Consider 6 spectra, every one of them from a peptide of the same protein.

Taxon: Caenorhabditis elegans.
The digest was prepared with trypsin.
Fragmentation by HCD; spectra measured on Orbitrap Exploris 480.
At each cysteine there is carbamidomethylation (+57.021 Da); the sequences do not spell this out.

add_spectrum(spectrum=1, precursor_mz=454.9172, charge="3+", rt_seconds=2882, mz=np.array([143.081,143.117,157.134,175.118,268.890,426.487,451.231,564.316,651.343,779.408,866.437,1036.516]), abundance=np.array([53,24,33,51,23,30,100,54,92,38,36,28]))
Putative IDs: {"AAIAGLSQSLFER": "99%"}
Fragment annotation:
143.081,b2
175.118,y1
451.231,y3
564.316,y4
651.343,y5
779.408,y6
866.437,y7

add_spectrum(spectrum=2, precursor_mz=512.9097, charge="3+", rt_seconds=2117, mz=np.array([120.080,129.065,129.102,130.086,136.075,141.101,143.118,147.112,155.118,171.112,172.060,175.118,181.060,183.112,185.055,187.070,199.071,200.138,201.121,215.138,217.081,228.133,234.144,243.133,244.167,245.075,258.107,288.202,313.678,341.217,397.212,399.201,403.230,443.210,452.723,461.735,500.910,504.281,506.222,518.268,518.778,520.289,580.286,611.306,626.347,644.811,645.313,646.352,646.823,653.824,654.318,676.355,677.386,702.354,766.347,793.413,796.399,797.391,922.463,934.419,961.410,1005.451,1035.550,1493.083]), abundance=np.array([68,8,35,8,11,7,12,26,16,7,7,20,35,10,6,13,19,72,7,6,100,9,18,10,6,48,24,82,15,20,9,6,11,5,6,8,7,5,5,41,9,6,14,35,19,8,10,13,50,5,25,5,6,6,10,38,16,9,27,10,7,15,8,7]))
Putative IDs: {"DEAGELEFKDDLR": "99%"}
Fragment annotation:
120.080,imm F
129.065,int. AG
175.118,y1
187.070,int. GE
215.138,int. EL-CO
217.081,a2
243.133,int. EL
245.075,b2
258.107,int. EAG
288.202,y2
397.212,y6^2
403.230,y3
452.723,y7-H2O^2
461.735,y7^2
506.222,int. FKDD
518.268,y8^2
611.306,y10^2
646.352,y5
646.823,y11^2
702.354,y12-H2O^2
793.413,y6
922.463,y7
1035.550,y8

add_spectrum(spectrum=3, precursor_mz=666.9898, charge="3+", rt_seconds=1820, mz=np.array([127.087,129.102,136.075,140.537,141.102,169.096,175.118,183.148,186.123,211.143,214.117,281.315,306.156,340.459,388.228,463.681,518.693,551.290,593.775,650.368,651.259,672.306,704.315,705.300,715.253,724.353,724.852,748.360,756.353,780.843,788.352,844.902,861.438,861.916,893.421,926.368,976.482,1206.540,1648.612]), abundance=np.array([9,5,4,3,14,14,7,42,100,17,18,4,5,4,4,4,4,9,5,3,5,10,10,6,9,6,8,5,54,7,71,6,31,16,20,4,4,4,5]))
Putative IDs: {"NVPIPAHM(ox)M(ox)DPNVYAAAR": "99%"}
Fragment annotation:
136.075,imm Y
141.102,int. PA-CO
169.096,int. PA
175.118,y1
183.148,int. PI-CO
186.123,a2
211.143,int. PI
214.117,b2
306.156,int. PAH
388.228,y4
551.290,y5
672.306,y12-CH4SO^2
704.315,y12^2
715.253,int. PAHM(ox)M(ox)D
756.353,y14-CH4SO^2
788.352,y14^2
844.902,y15^2
893.421,y16^2
976.482,y9

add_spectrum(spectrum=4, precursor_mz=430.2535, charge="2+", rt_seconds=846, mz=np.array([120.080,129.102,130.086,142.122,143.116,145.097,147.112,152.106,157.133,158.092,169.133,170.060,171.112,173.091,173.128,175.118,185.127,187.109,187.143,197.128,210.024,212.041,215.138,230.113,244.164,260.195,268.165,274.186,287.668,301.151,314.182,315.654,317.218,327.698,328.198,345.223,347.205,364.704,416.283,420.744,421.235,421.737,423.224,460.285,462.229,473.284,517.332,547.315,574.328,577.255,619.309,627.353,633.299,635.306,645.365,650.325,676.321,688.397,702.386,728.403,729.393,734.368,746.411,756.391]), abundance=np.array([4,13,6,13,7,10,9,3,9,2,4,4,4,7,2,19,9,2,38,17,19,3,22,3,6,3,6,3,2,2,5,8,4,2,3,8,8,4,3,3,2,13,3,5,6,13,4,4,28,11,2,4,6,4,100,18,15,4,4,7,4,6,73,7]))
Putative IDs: {"ITATQAVR": "99%"}
Fragment annotation:
143.116,int. AV-CO
145.097,int. TA-CO
158.092,y1-NH3
171.112,int. AV
173.091,int. TA
175.118,y1
187.143,a2
197.128,b2-H2O
215.138,b2
230.113,int. TQ
268.165,b3-H2O
274.186,y2
287.668,y5^2
301.151,int. ATQ
314.182,y6-H2O^2
328.198,y3-NH3
345.223,y3
364.704,y7-H2O^2
421.737,p-NH3^2
473.284,y4
574.328,y5
627.353,y6-H2O
645.365,y6
728.403,y7-H2O
729.393,y7-NH3
746.411,y7

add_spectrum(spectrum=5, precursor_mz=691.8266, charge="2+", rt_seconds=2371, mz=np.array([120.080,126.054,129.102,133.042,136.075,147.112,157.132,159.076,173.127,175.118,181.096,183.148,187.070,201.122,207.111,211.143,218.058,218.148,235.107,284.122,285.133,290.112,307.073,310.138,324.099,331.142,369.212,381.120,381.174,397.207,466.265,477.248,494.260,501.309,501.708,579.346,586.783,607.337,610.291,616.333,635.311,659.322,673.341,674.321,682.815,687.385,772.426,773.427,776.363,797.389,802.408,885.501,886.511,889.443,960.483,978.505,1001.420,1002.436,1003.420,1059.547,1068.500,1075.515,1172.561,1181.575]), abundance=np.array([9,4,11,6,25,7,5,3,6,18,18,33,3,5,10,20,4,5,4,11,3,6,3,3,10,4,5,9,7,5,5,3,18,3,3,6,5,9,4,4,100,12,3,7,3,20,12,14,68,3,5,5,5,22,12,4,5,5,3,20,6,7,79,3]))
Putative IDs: {"YCGISDPLCVAK": "99%"}
Fragment annotation:
129.102,y1-H2O
133.042,imm C(cam)
136.075,imm Y
147.112,y1
201.122,y2-NH3
218.148,y2
324.099,b2
381.120,b3
477.248,y4
610.291,y11^2
682.815,p-H2O^2
687.385,y6
802.408,y7
889.443,y8
1059.547,y10

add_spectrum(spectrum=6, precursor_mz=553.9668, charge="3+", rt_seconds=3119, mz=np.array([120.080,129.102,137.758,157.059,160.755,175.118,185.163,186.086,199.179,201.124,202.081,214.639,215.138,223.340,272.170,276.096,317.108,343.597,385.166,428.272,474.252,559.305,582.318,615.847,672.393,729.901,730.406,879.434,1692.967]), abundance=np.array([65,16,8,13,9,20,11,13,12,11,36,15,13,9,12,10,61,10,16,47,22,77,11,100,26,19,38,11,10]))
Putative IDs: {"SNDILGIGFLSDPRR": "99%"}
Fragment annotation:
120.080,imm F
175.118,y1
201.124,int. LS
202.081,b2
214.639,y3^2
317.108,b3
428.272,y3
474.252,y8^2
559.305,y10^2
615.847,y11^2
672.393,y12^2
729.901,y13^2

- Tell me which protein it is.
  Regulator of nonsense transcripts 1 (smg-2, O76512).

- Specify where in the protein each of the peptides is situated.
  YCGISDPLCVAK (97-108), ITATQAVR (229-236), DEAGELEFKDDLR (556-568), AAIAGLSQSLFER (649-661), SNDILGIGFLSDPRR (818-832), NVPIPAHMMDPNVYAAAR (950-967).

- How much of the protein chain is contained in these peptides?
  Covered: 79 of 1069 residues = 7%.